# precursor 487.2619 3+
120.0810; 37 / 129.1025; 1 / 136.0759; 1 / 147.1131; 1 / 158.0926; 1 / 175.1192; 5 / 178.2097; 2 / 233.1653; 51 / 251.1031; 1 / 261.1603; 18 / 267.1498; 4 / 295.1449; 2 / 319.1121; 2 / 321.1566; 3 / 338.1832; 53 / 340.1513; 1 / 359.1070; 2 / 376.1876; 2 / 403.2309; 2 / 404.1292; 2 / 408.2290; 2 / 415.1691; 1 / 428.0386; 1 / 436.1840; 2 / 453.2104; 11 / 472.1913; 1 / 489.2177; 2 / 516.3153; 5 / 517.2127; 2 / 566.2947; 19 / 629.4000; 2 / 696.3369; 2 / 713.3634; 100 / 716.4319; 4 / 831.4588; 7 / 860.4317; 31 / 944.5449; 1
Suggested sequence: (+42.01)-VLIS(+79.97)VIFIN(+0.98)YR (firm, 99%)
Chemical formula: C67H107N14O20P | Precursor mass error: +7.9 ppm | Explained intensity: 79% | Bond coverage: 5 of 10 | Order taken from the database: V1-I6
Interpreted peaks: 120.0810 [imm F], 136.0759 [imm Y], 158.0926 [y1-NH3], 175.1192 [y1], 233.1653 [int. IF-CO], 261.1603 [int. IF], 321.1566 [y2-NH3], 338.1832 [y2], 376.1876 [int. FIN(+0.98)], 436.1840 [y3-NH3], 453.2104 [y3], 566.2947 [y4], 696.3369 [y5-NH3], 713.3634 [y5]

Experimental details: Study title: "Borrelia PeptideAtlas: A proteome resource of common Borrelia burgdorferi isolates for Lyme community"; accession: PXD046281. The sample derives from Borreliella burgdorferi. Recorded for this sample: run type: fraction series; strain: B31-5A4; extract: total proteome, high pH reversed-phase fractionation; fraction: fraction 12.